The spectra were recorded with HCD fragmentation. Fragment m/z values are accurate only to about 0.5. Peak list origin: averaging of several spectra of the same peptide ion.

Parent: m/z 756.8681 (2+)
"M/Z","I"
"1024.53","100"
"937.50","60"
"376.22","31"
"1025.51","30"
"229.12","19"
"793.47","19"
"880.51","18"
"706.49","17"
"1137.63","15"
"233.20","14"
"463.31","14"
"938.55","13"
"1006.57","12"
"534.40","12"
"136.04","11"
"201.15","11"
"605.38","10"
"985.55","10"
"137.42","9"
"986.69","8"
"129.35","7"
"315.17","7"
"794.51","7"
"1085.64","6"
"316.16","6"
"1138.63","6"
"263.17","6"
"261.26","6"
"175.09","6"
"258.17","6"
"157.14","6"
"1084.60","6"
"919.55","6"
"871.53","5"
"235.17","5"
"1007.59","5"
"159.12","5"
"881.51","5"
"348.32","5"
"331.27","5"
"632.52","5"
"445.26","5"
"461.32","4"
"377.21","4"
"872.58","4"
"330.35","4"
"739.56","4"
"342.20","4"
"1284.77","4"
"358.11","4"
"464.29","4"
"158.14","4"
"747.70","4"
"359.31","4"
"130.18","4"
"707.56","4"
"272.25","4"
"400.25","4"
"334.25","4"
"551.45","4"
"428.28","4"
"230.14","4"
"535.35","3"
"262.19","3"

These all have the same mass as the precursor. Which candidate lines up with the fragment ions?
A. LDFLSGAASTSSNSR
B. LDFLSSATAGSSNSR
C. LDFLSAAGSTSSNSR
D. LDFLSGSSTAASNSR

It is D, LDFLSGSSTAASNSR. Matches (b and y ions) = 10 for A, 9 for B, 9 for C and 14 for D.

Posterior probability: 0.99
Fragment matches: y11 (1024.53) | y10 (937.50) | y3 or b3 (376.22) | y11 isotope (1025.51) | b2 (229.12) | y8 (793.47) | y9 (880.51) | y7 (706.49) | y12 or b12 (1137.63) | y4 (463.31) | y10 isotope (938.55) | y11-H2O (1006.57) | y5 (534.40) | a2 (201.15) | y6 (605.38) | y8 isotope (794.51) | y1 (175.09) | y1-H2O (157.14) | y10-H2O (919.55) | y9 isotope (881.51) | a3 (348.32) | y4-H2O (445.26) | a4 (461.32) | y13 (1284.77) | y4 isotope (464.29) | y7 isotope (707.56) | y5 isotope (535.35) | y2 (262.19)